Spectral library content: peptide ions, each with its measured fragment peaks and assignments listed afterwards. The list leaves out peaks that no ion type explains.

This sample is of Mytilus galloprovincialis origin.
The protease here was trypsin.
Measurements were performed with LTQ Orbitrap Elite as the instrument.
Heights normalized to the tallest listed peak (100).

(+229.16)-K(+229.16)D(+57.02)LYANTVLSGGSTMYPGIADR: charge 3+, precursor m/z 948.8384
136.076: 6 "immonium Y"; 155.082: 3 "internal-PG"; 175.119: 21 "y1"; 230.170: 16 "tag ion"; 268.165: 3 "internal-PGI";
610.859: 4 "b6²⁺"; 611.314: 9 "y6-NH3"; 628.341: 39 "y6"; 759.475: 7 "b2"; 791.401: 14 "y7";
872.559: 4 "b3"; 922.444: 8 "y8"; 1007.632: 4 "a4"; 1023.489: 13 "y9"; 1035.619: 13 "b4";
1106.655: 13 "b5"; 1110.519: 14 "y10"; 1167.542: 6 "y11"; 1220.699: 16 "b6"; 1224.571: 57 "y12";
1293.747: 6 "a7"; 1311.601: 100 "y13"; 1321.747: 14 "b7"; 1424.682: 77 "y14"; 1523.733: 12 "y15";
1624.795: 6 "y16"
Conf.: good, 90%